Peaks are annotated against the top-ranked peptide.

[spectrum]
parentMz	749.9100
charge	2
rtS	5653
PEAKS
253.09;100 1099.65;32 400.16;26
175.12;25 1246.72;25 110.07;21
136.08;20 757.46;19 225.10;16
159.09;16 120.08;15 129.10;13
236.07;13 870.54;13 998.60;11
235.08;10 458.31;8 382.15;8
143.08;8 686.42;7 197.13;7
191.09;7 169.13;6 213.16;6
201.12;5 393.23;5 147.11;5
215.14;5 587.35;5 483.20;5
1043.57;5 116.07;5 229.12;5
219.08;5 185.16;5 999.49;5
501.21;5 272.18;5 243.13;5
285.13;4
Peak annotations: 175.12 [y1] | 458.31 [y4] | 587.35 [y5] | 686.42 [y6] | 757.46 [y7] | 870.54 [y8] | 998.60 [y9] | 1099.65 [y10] | 1246.72 [y11] | 253.09 [b2] | 400.16 [b3] | 501.21 [b4] | 235.08 [b2-H2O] | 382.15 [b3-H2O] | 483.20 [b4-H2O] | 225.10 [a2] | 185.16 [internal VL-CO] | 201.12 [internal VE-CO] | 213.16 [internal VL] | 229.12 [internal VE] | 285.13 [internal HF] | 110.07 [imm(H)] | 120.08 [imm(F)]
Candidate peptides:
1) DHFTQLAVEAVLR 0.99
Modified residues: none
Formula: C67H107N19O20
Monoisotopic mass: 1497.7940 Da
Error: +7.6 ppm
Matched intensity: 74%
Bond coverage: 9 of 12
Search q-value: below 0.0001
Source protein: T-complex protein 1 subunit beta (CCT2, A0ABI7WXP9)
Position in protein: 177-189
Organism: Felis catus
Measured neutral mass: 1497.805 Da
Stretches of unproven order: D1-H2, A10-L12

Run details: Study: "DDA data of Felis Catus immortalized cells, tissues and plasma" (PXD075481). The biological material was derived from Felis catus. Sample conditions: material: brain tissue; health: healthy. The peptides result from digestion with trypsin. Fragmentation was carried out by HCD, with Q Exactive HF as the instrument.